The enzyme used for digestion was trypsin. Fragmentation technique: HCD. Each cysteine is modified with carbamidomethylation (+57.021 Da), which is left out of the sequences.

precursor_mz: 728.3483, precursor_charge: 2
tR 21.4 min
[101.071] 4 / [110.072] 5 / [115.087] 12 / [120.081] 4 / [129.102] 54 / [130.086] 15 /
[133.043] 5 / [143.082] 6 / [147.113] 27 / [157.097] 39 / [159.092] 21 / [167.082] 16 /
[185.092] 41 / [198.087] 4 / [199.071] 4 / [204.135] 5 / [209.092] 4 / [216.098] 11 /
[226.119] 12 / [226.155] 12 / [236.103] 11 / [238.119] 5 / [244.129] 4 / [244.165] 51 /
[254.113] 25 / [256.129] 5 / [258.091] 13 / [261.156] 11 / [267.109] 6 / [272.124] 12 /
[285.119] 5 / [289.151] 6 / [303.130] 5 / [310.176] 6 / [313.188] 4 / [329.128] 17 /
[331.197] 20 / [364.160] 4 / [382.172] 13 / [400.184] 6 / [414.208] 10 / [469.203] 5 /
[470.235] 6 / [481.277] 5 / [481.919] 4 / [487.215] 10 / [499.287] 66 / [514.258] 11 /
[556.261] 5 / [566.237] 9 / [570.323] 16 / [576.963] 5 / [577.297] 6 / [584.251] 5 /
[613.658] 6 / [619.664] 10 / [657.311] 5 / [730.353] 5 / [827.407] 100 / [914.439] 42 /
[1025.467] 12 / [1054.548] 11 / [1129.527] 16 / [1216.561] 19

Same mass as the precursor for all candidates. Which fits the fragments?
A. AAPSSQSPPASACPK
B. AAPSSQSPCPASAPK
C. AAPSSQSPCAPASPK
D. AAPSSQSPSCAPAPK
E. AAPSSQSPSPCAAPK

Final answer: C, AAPSSQSPCAPASPK. Count of matched b and y ions: 10 for A, 11 for B, 13 for C, 10 for D and 10 for E.

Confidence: confident
Assigned peaks:
  101.071 immonium Q
  115.087 a2
  129.102 y1-H2O
  130.086 y1-NH3
  133.043 immonium C(cam)
  143.082 b2
  147.113 y1
  157.097 internal-PS-CO
  167.082 internal-PS-H2O
  185.092 internal-PS
  198.087 internal-SQ-H2O
  216.098 internal-SQ
  226.155 y2-H2O
  238.119 internal-APS-H2O
  244.165 y2
  254.113 internal-PSS-H2O
  256.129 internal-APS
  258.091 internal-PC
  272.124 internal-PSS
  285.119 internal-SSQ-H2O
  303.130 internal-SSQ
  313.188 y3-H2O
  329.128 internal-PCA
  331.197 y3
  400.184 internal-PSSQ
  414.208 y8^2
  481.277 y5-H2O
  487.215 internal-PSSQS
  499.287 y5
  556.261 y11-H2O^2
  570.323 y6
  584.251 internal-PCAPAS
  657.311 y13^2
  730.353 y7
  827.407 y8
  914.439 y9
  1025.467 y10-NH3
  1129.527 y11
  1216.561 y12